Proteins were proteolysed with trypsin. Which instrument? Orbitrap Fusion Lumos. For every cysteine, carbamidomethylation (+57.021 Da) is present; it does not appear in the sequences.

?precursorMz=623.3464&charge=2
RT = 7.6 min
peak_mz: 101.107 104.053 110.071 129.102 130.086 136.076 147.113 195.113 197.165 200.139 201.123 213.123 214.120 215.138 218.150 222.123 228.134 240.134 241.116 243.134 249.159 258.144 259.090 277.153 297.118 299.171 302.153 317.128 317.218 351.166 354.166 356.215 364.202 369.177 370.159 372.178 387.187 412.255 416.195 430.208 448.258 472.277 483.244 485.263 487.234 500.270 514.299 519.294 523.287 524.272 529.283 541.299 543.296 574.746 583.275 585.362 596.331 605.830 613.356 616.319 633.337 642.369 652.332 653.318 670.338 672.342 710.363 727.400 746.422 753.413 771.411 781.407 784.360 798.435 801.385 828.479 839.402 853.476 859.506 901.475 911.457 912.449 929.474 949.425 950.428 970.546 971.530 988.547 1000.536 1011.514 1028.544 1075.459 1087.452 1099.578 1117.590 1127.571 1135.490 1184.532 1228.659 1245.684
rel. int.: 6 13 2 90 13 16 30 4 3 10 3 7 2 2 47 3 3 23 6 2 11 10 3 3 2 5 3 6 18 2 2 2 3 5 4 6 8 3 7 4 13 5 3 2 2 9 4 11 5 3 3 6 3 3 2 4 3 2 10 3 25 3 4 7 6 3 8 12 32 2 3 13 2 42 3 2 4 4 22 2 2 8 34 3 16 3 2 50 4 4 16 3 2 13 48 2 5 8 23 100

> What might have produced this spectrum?
KEELLNAMVAK - very high, 99%

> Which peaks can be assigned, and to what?
mz,ion
1245.684,parent
129.102,y1-H2O
988.547,y9
1117.590,y10
218.150,y2
798.435,b7
929.474,b8
746.422,y7
147.113,y1
633.337,y6
240.134,b2-H2O
859.506,y8
317.218,y3
1028.544,b9
1099.578,b10
130.086,y1-NH3
448.258,y4
104.053,Imm-M
781.407,b7-NH3
727.400,b6
519.294,y5
258.144,b2
613.356,b5
200.139,y2-H2O
500.270,b4
912.449,b8-NH3
387.187,b3
416.195,int. NAMV
101.107,a1
372.178,int. EEL
241.116,b2-NH3
317.128,int. NAM
369.177,b3-H2O
299.171,int. LNA
472.277,a4
585.362,a5
430.208,int. LNAM
1011.514,b9-NH3
370.159,b3-NH3
364.202,b6++
259.090,int. EE
201.123,y2-NH3
970.546,y9-H2O
483.244,b4-NH3
412.255,int. LLNA
596.331,b5-NH3
302.153,int. AMV
228.134,int. LN
971.530,y9-NH3
901.475,a8
354.166,int. EEL-H2O
911.457,b8-H2O
356.215,int. ELL
243.134,int. EL
485.263,int. EELL
215.138,int. EL-CO

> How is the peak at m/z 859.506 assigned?
That peak, m/z 859.506, is y8: the last 8 residues (LLNAMVAK), charge 1+.

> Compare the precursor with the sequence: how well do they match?
-1.3 ppm, based on a calculated m/z of 623.3472.

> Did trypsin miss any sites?
Missed cleavages: 1; C-terminal to K1.

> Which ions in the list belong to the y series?
y1, y2, y3, y4, y5, y6, y7, y8, y9 and y10.